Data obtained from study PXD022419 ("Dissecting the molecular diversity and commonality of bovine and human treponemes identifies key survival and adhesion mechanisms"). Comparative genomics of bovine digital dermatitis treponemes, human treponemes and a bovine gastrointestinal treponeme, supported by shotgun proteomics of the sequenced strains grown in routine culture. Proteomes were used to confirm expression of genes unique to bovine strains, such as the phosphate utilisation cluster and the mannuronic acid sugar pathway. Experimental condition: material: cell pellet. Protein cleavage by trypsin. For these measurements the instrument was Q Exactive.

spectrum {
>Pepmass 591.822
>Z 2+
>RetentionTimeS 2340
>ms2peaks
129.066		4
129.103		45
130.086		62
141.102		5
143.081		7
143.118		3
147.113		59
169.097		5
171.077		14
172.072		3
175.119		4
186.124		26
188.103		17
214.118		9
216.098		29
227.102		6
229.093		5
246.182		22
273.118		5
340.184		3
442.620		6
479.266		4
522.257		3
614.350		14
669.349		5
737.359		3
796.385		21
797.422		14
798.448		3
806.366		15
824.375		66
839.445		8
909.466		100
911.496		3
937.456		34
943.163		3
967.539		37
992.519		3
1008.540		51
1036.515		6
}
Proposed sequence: NTGIVETSIVK, carrying a sodium ion in place of a proton (+21.982 Da) at an undetermined site (90%)
From protein: Flagellin (HMPREF9195_00385, A0AA87NND2)
Protein positions: 15-25
Observed mass: 1181.629 Da
Peak annotations:
y1-H2O 129.10
y1-NH3 130.09
y1 147.11
a2 188.10
b2 216.10
y2 246.18
b3 273.12
b7 737.36
a8 796.39
b8-H2O 806.37
b8 824.38
a9 909.47
b9 937.46
y9 967.54
b10 1036.52